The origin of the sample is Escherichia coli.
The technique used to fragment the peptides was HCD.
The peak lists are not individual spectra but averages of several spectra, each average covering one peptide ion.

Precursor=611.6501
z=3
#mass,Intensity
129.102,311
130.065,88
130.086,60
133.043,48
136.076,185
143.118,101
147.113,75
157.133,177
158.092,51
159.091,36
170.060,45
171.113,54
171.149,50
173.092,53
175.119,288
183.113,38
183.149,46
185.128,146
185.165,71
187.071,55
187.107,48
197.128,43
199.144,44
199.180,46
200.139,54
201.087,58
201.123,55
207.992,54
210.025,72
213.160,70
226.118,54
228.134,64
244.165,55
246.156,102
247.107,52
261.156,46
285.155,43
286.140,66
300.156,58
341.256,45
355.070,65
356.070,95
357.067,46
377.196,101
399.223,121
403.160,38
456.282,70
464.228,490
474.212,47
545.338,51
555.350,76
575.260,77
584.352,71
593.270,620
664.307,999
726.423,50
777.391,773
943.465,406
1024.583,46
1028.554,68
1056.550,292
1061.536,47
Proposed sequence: KVLDVGC(cam)GGGILAESMAR 0.99
Modifications: carbamidomethylation on C7
Backbone bonds with an ion: 12 of 17
Protein: Ubiquinone biosynthesis O-methyltransferase (ubiG, P17993)
Residues: 59-76
Protein's organism: Escherichia coli
Ion assignments: y6+ at 664.31; y7+ at 777.39; y5+ at 593.27; y4+ at 464.23; b10+ at 943.47; b11+ at 1056.55; y1+ at 175.12; LA-CO internal at 157.13; LA internal at 185.13; y2+ at 246.16; GI-CO internal at 143.12; y3+ at 377.20; y5-H2O+ at 575.26; b5+ at 555.35; VL-CO internal at 185.17; b4+ at 456.28; VL internal at 213.16; a11+ at 1028.55; GGI internal at 228.13; AE internal at 201.09; GI internal at 171.11; AE-CO internal at 173.09; y1-NH3+ at 158.09; imm C(cam) at 133.04; y11+ at 1061.54; b3+ at 341.26; GGGI internal at 285.16